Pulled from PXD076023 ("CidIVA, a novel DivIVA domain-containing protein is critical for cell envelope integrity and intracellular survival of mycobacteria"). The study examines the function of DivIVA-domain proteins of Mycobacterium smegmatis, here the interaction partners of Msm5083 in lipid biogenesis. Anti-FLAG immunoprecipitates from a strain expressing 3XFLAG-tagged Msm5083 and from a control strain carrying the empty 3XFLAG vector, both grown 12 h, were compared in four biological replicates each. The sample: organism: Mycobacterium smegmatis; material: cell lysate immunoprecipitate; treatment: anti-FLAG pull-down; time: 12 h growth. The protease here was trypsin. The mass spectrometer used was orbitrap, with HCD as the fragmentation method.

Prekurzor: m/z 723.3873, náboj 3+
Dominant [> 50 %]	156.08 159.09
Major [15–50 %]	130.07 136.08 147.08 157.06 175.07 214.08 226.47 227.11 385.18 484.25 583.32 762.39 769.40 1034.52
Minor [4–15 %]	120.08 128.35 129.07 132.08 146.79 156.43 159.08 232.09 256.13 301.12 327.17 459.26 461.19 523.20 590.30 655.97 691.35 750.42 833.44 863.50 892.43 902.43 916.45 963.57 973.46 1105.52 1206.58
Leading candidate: SPAAPIAAALVTASNAATMGLGGR
Confidence: 0.99
Theoretical neutral mass: 2167.1419 Da
Mass error: -0.9 ppm
Intensity explained: 19%
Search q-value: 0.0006
Neutral mass: 2167.140 Da
Labelled peaks:
m/z 762.39: y8
m/z 1034.52: y11
m/z 833.44: y9
m/z 863.50: b10
m/z 327.17: b4
m/z 750.42: b9
m/z 459.26: y5
m/z 1206.58: y13
m/z 256.13: b3
m/z 691.35: y7
m/z 1105.52: y12
m/z 590.30: y6